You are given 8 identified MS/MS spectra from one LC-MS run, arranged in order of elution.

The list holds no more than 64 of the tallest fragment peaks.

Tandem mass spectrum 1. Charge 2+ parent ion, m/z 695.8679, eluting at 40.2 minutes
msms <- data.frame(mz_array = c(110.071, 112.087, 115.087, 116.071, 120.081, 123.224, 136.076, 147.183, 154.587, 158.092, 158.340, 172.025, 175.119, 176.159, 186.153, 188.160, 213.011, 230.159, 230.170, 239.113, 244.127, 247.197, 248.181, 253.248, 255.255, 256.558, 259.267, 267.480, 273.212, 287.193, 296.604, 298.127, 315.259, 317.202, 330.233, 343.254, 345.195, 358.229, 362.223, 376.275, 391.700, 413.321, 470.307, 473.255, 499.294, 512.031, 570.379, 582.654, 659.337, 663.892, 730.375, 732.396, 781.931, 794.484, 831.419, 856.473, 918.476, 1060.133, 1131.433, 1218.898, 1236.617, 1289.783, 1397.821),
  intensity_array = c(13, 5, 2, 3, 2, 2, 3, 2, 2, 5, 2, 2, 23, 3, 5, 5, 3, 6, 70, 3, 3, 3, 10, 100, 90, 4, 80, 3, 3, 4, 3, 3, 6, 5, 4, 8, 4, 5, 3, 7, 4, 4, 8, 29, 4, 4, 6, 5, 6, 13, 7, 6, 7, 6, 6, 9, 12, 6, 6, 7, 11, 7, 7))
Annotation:
175.119: y1
732.396: y8
918.476: y9
287.193: b1
358.229: b2
473.255: b3
659.337: b4
730.375: b5
831.419: b6
158.092: y1-17
330.233: a2
112.087: immonium R-17
230.170: cleaved tag
Putative IDs:
  (tmt)-GADWATASGAVR (near certain, 99%)

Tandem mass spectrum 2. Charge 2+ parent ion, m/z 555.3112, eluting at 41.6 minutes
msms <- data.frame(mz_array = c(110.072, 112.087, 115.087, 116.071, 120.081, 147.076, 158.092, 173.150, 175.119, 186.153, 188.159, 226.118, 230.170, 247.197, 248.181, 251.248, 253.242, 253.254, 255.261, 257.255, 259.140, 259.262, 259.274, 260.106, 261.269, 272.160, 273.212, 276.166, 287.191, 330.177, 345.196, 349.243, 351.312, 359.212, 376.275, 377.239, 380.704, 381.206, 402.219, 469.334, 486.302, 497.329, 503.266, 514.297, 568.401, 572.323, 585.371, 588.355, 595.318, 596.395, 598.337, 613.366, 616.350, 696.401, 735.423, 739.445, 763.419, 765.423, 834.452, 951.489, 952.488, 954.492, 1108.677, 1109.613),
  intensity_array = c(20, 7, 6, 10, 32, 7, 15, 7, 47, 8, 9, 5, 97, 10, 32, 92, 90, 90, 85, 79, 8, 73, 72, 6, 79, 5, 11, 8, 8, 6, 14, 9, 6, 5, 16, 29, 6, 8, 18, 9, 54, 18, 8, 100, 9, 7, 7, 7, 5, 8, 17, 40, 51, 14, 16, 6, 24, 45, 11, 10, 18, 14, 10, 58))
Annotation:
175.119: y1
276.166: y2
595.318: y5
765.423: y7
345.196: b1
402.219: b2
616.350: b4
763.419: b5
834.452: b6
158.092: y1-17
259.140: y2-17
330.177: y3-17
598.337: b4-18
588.355: a4
735.423: a5
1109.613: p
112.087: immonium R-17
120.081: immonium F
230.170: cleaved tag
Putative IDs:
  (tmt)-DGLTFATR (near certain, 99%)

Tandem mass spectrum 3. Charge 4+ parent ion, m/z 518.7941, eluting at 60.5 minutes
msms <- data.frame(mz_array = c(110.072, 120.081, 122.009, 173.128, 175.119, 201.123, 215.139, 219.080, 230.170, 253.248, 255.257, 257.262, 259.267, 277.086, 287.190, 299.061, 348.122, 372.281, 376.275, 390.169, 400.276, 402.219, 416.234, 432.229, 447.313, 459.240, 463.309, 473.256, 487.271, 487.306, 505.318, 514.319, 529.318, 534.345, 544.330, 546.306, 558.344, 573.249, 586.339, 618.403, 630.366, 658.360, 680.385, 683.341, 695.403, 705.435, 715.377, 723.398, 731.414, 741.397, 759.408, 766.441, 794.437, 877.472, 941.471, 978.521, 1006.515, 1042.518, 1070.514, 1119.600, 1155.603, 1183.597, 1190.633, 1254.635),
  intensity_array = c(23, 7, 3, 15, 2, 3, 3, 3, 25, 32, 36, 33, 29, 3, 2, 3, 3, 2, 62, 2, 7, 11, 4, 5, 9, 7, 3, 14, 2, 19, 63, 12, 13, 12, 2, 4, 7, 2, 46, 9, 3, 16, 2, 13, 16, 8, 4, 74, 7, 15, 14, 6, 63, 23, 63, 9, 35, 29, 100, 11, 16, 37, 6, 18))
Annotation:
376.275: y1
505.318: y2
618.403: y3
705.435: y4
287.190: b1
402.219: b2
473.256: b3
586.339: b4
723.398: b5
794.437: b6
941.471: b7
1070.514: b8
1183.597: b9
1254.635: b10
487.306: y2-18
877.472: b7-64
1006.515: b8-64
1119.600: b9-64
1190.633: b10-64
558.344: a4
695.403: a5
766.441: a6
1042.518: a8
1155.603: a9
173.128: int LS-28
201.123: int LS
219.080: int AM(ox)
277.086: int M(ox)E
348.122: int AM(ox)E
390.169: int M(ox)EL
110.072: immonium H
230.170: cleaved tag
Putative IDs:
  (tmt)-GDALHAM(ox)ELALSLEK(tmt) (near certain, 99%)

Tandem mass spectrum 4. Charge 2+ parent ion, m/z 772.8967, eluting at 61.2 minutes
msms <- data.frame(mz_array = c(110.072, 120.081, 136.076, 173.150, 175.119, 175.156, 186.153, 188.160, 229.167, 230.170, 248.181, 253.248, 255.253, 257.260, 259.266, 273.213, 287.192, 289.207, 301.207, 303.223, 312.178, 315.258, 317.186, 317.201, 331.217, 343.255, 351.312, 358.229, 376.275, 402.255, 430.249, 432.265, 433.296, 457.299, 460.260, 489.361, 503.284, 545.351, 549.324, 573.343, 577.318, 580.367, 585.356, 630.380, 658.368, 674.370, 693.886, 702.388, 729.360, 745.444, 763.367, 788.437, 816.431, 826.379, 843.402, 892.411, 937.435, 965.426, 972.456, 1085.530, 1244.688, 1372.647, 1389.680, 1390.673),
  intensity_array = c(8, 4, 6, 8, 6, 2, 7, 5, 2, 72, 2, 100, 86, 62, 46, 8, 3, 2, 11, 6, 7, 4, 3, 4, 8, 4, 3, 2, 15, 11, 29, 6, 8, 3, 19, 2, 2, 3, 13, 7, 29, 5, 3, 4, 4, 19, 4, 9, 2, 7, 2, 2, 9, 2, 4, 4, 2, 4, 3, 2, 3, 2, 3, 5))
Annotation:
376.275: y1
433.296: y2
580.367: y3
729.360: y4
843.402: y5
1085.530: y7
331.217: b1
460.260: b2
573.343: b3
702.388: b4
816.431: b5
965.426: b6
826.379: y5-17
303.223: a1
432.265: a2
545.351: a3
788.437: a5
937.435: a6
120.081: immonium F
230.170: cleaved tag
Putative IDs:
  [+229.1629]-TELENC[+45.9877]FGK[+229.1629] (very likely, 90%)

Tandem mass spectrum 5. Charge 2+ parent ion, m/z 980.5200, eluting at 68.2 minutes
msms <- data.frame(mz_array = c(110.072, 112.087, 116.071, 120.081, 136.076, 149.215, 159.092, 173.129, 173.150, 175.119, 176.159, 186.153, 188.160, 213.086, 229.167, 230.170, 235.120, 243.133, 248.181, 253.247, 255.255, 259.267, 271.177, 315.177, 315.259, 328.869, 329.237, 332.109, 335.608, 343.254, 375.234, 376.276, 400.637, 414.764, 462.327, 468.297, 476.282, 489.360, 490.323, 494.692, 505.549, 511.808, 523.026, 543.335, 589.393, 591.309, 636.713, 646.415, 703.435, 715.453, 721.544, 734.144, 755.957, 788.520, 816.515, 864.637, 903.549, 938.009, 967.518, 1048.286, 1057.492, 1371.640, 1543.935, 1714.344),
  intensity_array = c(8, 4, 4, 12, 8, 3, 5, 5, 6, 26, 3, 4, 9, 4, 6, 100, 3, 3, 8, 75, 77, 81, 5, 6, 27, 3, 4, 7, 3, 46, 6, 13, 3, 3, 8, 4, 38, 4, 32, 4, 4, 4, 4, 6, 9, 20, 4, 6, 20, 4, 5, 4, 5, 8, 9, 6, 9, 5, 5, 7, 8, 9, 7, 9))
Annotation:
175.119: y1
375.234: y3
476.282: y4
591.309: y5
1371.640: y13
343.254: b1
490.323: b2
589.393: b3
646.415: b4
703.435: b5
816.515: b6
903.549: b7
271.177: y2-17
315.259: a1
462.327: a2
788.520: a6
332.109: int TDD
112.087: immonium R-17
120.081: immonium F
136.076: immonium Y
230.170: cleaved tag
Putative IDs:
  (tmt)-LFVGGISYSTDDTSLR (near certain, 99%)

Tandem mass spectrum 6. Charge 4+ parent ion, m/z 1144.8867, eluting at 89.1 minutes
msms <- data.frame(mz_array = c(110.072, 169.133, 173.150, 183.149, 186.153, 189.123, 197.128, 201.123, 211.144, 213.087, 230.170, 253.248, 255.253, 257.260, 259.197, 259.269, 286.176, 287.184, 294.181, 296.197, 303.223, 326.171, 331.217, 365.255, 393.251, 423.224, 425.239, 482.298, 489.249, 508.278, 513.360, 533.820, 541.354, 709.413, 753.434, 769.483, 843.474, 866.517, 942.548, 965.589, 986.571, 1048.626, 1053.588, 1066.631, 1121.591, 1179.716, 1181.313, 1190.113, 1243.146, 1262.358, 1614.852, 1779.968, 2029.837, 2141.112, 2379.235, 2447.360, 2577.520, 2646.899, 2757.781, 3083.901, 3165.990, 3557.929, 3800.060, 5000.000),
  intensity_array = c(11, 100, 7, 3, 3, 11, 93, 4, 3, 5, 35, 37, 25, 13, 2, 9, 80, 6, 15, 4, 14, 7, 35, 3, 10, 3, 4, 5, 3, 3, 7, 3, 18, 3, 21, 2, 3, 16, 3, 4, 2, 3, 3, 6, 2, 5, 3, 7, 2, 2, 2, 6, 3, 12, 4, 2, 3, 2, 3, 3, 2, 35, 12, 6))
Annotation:
189.123: y2
286.176: y3
482.298: y5
331.217: b1
541.354: b3
753.434: b5
866.517: b6
965.589: b7
1066.631: b8
1179.716: b9
709.413: b11^2+
1053.588: b24^3+
3557.929: b28
3800.060: b30
1048.626: b8-18
303.223: a1
513.360: a3
294.181: int PVP
296.197: int VPV
326.171: int LPD
393.251: int VPVP
423.224: int PLPD
425.239: int PDIV
110.072: immonium H
230.170: cleaved tag
Putative IDs:
  (tmt)-TPLPDIVTIHTPK(tmt)EEEEYIRPAAVVANDIEVPVPVPVA (very likely, 90%)

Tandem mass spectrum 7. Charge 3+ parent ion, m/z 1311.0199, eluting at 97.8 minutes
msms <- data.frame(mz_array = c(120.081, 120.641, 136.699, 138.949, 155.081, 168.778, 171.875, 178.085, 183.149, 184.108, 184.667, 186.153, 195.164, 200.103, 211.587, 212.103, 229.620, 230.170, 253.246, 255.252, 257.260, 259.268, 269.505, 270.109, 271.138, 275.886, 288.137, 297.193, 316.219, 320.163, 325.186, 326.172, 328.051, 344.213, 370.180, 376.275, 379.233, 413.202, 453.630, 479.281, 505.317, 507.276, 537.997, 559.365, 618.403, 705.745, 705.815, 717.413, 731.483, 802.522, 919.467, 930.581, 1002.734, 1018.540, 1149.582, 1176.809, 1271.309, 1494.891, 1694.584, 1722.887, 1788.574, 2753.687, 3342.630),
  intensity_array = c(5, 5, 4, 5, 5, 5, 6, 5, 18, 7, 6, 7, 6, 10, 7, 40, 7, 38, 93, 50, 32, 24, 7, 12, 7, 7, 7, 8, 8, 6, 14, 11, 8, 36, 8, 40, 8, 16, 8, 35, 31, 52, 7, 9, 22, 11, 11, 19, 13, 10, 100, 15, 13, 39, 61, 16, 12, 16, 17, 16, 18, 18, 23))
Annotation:
376.275: y1
505.317: y2
618.403: y3
731.483: y4
802.522: y5
930.581: y6
344.213: b1
507.276: b2
717.413: b4
919.467: b6
1018.540: b7
1149.582: b8
316.219: a1
479.281: a2
184.108: int PN-28
200.103: int QA
212.103: int PN
271.138: int QAA
325.186: int PNI
326.172: int PLD
413.202: int PLSD
230.170: cleaved tag
Putative IDs:
  (tmt)-NYPLSDVMPLDSPNIVQAAEGSSSADIQALLEK(tmt) (very likely, 90%)

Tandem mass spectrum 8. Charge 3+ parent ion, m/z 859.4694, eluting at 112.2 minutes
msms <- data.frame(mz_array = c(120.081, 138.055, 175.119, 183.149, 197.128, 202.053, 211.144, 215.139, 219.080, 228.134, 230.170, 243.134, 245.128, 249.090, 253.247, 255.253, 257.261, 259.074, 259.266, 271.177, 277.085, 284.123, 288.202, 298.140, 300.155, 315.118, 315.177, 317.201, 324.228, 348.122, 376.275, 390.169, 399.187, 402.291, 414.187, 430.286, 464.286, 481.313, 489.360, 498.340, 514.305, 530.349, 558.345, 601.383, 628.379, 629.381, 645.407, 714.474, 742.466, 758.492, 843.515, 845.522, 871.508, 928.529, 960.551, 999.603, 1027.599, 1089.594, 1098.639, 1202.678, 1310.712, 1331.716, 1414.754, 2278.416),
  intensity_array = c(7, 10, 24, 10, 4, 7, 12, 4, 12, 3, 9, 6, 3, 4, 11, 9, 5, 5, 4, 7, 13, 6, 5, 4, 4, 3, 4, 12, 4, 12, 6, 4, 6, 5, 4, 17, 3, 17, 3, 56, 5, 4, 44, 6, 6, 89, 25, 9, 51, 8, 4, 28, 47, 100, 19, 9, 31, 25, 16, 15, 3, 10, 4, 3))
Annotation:
175.119: y1
288.202: y2
498.340: y4
645.407: y5
758.492: y6
845.522: y7
960.551: y8
1089.594: y9
1202.678: y10
1331.716: y11
317.201: b1
430.286: b2
558.345: b3
629.381: b4
742.466: b5
871.508: b6
928.529: b7
1027.599: b8
1098.639: b9
271.177: y2-17
481.313: y4-17
628.379: y5-17
1414.754: y12-64
1310.712: b11-64
402.291: a2
530.349: a3
601.383: a4
714.474: a5
843.515: a6
999.603: a8
183.149: int PL-28
211.144: int PL
215.139: int LE-28
219.080: int AM(ox)
228.134: int GVA
243.134: int LE
245.128: int FP
249.090: int M(ox)E-28
259.074: int M(ox)E-18
277.085: int M(ox)E
300.155: int LEG
324.228: int PLL
348.122: int AM(ox)E
390.169: int M(ox)EL
120.081: immonium F
230.170: cleaved tag
Putative IDs:
  (tmt)-SIQALEGVAM(ox)ELEDSLFPLLR (near certain, 99%)

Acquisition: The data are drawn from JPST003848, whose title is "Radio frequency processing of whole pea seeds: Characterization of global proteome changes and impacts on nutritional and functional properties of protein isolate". Species sampled: Lathyrus oleraceus subsp. oleraceus. Recorded for this sample: material: seed protein isolate. Digest: trypsin. Acquisition was done on Q Exactive.